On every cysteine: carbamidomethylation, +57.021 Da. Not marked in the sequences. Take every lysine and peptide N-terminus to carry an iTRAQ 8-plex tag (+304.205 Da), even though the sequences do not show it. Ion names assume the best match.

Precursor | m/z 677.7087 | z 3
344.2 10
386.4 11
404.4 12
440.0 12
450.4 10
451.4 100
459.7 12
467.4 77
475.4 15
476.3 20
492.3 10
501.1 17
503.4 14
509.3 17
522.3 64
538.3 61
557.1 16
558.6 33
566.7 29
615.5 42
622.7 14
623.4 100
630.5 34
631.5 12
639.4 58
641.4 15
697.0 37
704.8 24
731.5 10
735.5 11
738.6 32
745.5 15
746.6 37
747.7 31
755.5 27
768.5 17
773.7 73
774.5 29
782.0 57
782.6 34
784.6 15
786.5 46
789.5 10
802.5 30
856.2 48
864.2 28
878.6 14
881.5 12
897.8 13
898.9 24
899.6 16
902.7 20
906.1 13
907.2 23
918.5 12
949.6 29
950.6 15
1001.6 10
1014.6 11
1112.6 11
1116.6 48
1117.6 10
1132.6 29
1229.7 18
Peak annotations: 451.4 y1; 522.3 y2; 623.4 y3; 786.5 y4; 899.6 y5; 450.4 y5++; 1014.6 y6; 476.3 b2; 789.5 b5; 918.5 b6; 459.7 b6++; 509.3 b7++; 1132.6 b8; 704.8 b10++; 755.5 b11++; 746.6 b11-H2O++; 782.0 b12-H2O++
Top hit: GNP(ox)TVEVDLYTAK, fair
Observed mass: 2030.104 Da

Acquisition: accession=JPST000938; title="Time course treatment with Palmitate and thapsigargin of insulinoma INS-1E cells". The sample comes from Rattus rattus. Sample conditions: material: INS-1E insulinoma cells; strain: INS-1E. The sample was digested using trypsin. Acquired on LTQ Orbitrap Velos with CID. Fragment tolerance: 0.5 m/z.